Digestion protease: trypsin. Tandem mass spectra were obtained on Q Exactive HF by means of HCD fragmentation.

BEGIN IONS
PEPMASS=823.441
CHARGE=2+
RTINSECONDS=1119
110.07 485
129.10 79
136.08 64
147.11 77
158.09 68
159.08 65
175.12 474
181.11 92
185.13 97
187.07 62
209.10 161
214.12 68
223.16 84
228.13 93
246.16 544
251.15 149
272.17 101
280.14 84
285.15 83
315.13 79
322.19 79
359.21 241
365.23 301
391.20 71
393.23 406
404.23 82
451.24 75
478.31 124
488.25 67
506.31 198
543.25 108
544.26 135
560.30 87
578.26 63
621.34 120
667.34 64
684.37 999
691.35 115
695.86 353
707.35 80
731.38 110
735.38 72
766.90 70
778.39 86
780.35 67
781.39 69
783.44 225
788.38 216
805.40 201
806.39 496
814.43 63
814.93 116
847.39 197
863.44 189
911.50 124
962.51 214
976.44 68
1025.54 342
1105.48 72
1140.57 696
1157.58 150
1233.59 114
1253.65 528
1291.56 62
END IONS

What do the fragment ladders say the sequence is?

The 2+ precursor ion, m/z 823.441, has neutral mass 1644.867 Da.

y ladder from the C-terminus, baseline water + proton = 19.018:
y1 175.12: +156.10 = R
y2 272.17: +97.05 = P
y3 359.21: +87.04 = S
y4 488.25: +129.04 = E
y6 684.37: +196.12 = a gap that could be P + V
y7 783.44: +99.07 = V
y8 911.50: +128.06 = Q
y9 1025.54: +114.04 = N
y10 1140.57: +115.03 = D
y11 1253.65: +113.08 = L/I
Remaining mass between the last y ion and MH+: 392.22 = residues not identified by this step

For the b series, read from the N-terminus and start from a proton (1.007):
b2 185.13: +184.12 = a gap that could be A + L/I
b4 393.23: +208.10 = a gap that could be A + H
b5 506.31: +113.08 = L/I
b6 621.34: +115.03 = D
b7 735.38: +114.04 = N
b8 863.44: +128.06 = Q
b9 962.51: +99.07 = V

These singly charged ions give only part of the sequence: <gap 184.12><gap 208.10>LDNQV<gap 196.12>ESPR. L stands for leucine or isoleucine, which have the same mass.

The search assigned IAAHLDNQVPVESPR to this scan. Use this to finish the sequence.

184.12 Da is IA, whose residues add up to 184.121.
208.10 Da is AH, whose residues add up to 208.096.
196.12 Da is PV, whose residues add up to 196.121.
The whole peptide comes to 1644.858 Da, against 1644.867 measured.

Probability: 99%
Ions assigned: 110.07 -> imm H; 158.09 -> y(1)-NH3; 175.12 -> y(1); 181.11 -> int AH-CO; 185.13 -> b(2); 209.10 -> int AH; 223.16 -> int HL-CO; 228.13 -> int QV; 251.15 -> int HL; 272.17 -> y(2); 280.14 -> int AAH; 322.19 -> int AHL; 359.21 -> y(3); 365.23 -> a(4); 393.23 -> b(4); 478.31 -> a(5); 488.25 -> y(4); 506.31 -> b(5); 621.34 -> b(6); 667.34 -> y(6)-NH3; 684.37 -> y(6); 695.86 -> y(12)++; 731.38 -> y(13)++; 735.38 -> b(7); 766.90 -> y(14)++; 783.44 -> y(7); 814.43 -> precursor-H2O++; 814.93 -> precursor-NH3++; 863.44 -> b(8); 911.50 -> y(8); 962.51 -> b(9); 1025.54 -> y(9); 1140.57 -> y(10); 1253.65 -> y(11)